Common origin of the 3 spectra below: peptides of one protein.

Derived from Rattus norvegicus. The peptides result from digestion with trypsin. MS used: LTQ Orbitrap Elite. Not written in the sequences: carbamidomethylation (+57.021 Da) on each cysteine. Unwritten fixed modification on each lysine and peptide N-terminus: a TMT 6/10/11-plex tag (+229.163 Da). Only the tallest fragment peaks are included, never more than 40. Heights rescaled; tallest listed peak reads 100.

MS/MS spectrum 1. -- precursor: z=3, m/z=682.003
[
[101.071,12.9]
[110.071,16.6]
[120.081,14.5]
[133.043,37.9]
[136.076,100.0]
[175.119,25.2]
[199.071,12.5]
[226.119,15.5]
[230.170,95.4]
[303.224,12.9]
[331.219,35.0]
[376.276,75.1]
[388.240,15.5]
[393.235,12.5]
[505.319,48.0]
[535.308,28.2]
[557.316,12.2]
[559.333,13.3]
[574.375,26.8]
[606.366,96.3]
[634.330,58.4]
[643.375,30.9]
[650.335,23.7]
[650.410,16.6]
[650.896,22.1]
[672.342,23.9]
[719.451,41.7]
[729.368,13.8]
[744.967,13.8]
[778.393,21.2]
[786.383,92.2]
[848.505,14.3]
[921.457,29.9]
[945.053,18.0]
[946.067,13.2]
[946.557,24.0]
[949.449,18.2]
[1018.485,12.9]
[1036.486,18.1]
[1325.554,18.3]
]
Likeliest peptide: TPEDGGYSCEITEK
Confidence in the match: almost certain
Fragment matches:
[
[101.071,12.9] [none]
[110.071,16.6] [none]
[120.081,14.5] [none]
[133.043,37.9] [immonium C(cam)]
[136.076,100.0] [immonium Y]
[175.119,25.2] [none]
[199.071,12.5] [none]
[226.119,15.5] [none]
[230.170,95.4] [whole tag]
[303.224,12.9] [a1]
[331.219,35.0] [b1]
[376.276,75.1] [y1]
[388.240,15.5] [none]
[393.235,12.5] [none]
[505.319,48.0] [y2]
[535.308,28.2] [none]
[557.316,12.2] [b3]
[559.333,13.3] [none]
[574.375,26.8] [none]
[606.366,96.3] [y3]
[634.330,58.4] [none]
[643.375,30.9] [none]
[650.335,23.7] [none]
[650.410,16.6] [none]
[650.896,22.1] [none]
[672.342,23.9] [b4]
[719.451,41.7] [y4]
[729.368,13.8] [b5]
[744.967,13.8] [none]
[778.393,21.2] [none]
[786.383,92.2] [b6]
[848.505,14.3] [y5]
[921.457,29.9] [a7]
[945.053,18.0] [none]
[946.067,13.2] [none]
[946.557,24.0] [none]
[949.449,18.2] [b7]
[1018.485,12.9] [b8-H2O]
[1036.486,18.1] [b8]
[1325.554,18.3] [b10]
]

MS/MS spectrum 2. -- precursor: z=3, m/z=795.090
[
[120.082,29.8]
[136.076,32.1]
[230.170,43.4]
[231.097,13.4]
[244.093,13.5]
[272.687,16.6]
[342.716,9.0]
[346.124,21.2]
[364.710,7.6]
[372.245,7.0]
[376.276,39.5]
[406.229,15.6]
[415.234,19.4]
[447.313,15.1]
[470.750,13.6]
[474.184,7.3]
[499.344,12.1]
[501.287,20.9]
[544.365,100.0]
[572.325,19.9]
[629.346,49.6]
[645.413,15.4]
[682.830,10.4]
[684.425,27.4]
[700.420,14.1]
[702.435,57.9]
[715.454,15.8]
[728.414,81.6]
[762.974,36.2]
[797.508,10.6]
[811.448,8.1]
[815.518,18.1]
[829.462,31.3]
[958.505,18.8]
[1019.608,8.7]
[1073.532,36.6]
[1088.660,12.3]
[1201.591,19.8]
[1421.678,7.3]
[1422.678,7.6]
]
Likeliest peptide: AAEAGVTEDQYGFLGTPAK
Confidence in the match: almost certain
Fragment matches:
[
[120.082,29.8] [immonium F]
[136.076,32.1] [immonium Y]
[230.170,43.4] [whole tag]
[231.097,13.4] [internal-TE]
[244.093,13.5] [internal-DQ]
[272.687,16.6] [y3^2+]
[342.716,9.0] [y5-H2O^2+]
[346.124,21.2] [internal-TED]
[364.710,7.6] [none]
[372.245,7.0] [b2]
[376.276,39.5] [y1]
[406.229,15.6] [none]
[415.234,19.4] [none]
[447.313,15.1] [y2]
[470.750,13.6] [none]
[474.184,7.3] [internal-TEDQ]
[499.344,12.1] [none]
[501.287,20.9] [b3]
[544.365,100.0] [y3]
[572.325,19.9] [b4]
[629.346,49.6] [b5]
[645.413,15.4] [y4]
[682.830,10.4] [none]
[684.425,27.4] [y5-H2O]
[700.420,14.1] [a6]
[702.435,57.9] [y5]
[715.454,15.8] [none]
[728.414,81.6] [b6]
[762.974,36.2] [none]
[797.508,10.6] [y6-H2O]
[811.448,8.1] [b7-H2O]
[815.518,18.1] [y6]
[829.462,31.3] [b7]
[958.505,18.8] [b8]
[1019.608,8.7] [y8]
[1073.532,36.6] [b9]
[1088.660,12.3] [none]
[1201.591,19.8] [b10]
[1421.678,7.3] [b12]
[1422.678,7.6] [b12 isotope]
]

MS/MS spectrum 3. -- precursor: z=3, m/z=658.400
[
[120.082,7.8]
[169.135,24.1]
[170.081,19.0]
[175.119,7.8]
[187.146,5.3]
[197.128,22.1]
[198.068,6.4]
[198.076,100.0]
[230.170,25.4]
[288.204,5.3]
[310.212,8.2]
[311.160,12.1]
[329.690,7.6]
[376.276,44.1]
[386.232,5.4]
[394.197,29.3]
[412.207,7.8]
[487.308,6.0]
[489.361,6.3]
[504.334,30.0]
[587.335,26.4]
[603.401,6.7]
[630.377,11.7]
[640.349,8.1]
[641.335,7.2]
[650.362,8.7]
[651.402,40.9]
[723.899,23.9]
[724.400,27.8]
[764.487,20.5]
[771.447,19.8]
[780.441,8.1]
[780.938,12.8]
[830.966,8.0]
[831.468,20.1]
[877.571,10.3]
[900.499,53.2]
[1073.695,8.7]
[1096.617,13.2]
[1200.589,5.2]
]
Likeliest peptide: SVGNAIEPVILFQK
Confidence in the match: almost certain
Fragment matches:
[
[120.082,7.8] [immonium F]
[169.135,24.1] [internal-PV-CO]
[170.081,19.0] [none]
[175.119,7.8] [none]
[187.146,5.3] [none]
[197.128,22.1] [internal-PV]
[198.068,6.4] [none]
[198.076,100.0] [none]
[230.170,25.4] [whole tag]
[288.204,5.3] [none]
[310.212,8.2] [internal-PVI]
[311.160,12.1] [none]
[329.690,7.6] [none]
[376.276,44.1] [y1]
[386.232,5.4] [none]
[394.197,29.3] [none]
[412.207,7.8] [none]
[487.308,6.0] [y2-NH3]
[489.361,6.3] [none]
[504.334,30.0] [y2]
[587.335,26.4] [b4]
[603.401,6.7] [none]
[630.377,11.7] [none]
[640.349,8.1] [none]
[641.335,7.2] [none]
[650.362,8.7] [none]
[651.402,40.9] [y3]
[723.899,23.9] [none]
[724.400,27.8] [none]
[764.487,20.5] [y4]
[771.447,19.8] [none]
[780.441,8.1] [none]
[780.938,12.8] [none]
[830.966,8.0] [none]
[831.468,20.1] [none]
[877.571,10.3] [y5]
[900.499,53.2] [b7]
[1073.695,8.7] [y7]
[1096.617,13.2] [b9]
[1200.589,5.2] [none]
]

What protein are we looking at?
Microtubule-associated protein 1B (Map1b, P15205).